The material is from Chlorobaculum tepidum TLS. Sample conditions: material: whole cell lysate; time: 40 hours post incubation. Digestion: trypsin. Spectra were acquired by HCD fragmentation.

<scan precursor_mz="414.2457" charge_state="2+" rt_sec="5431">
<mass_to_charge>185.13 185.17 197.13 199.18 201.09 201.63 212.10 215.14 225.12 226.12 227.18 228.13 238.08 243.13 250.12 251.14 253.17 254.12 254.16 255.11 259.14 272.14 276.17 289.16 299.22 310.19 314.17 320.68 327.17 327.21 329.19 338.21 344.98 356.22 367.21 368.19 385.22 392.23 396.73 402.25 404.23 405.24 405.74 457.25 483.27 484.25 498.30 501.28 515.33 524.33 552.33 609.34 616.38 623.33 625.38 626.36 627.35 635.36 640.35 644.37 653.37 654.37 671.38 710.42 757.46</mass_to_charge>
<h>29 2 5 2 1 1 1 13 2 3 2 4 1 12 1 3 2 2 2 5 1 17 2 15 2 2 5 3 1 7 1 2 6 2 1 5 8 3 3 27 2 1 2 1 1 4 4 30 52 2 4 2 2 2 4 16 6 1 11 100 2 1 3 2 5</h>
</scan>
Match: GIRPQTR
Estimated confidence: 0.99
Runners-up: none found
PTMs: none
Chemical formula: C34H62N14O10
Monoisotopic mass: 826.4773 Da
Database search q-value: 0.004
Observed mass: 826.477 Da
Stretches of unproven order: G1-I2
Fragment annotation:
251.14  y4++
259.14  y2-NH3
276.17  y2
299.22  a3
310.19  b3-NH3
320.68  y5-NH3++
327.21  b3
329.19  y5++
404.23  y3
405.24  p-H2O++
405.74  p-NH3++
483.27  y4-H2O
484.25  y4-NH3
501.28  y4
524.33  a5
552.33  b5
625.38  a6
635.36  b6-H2O
640.35  y5-NH3
653.37  b6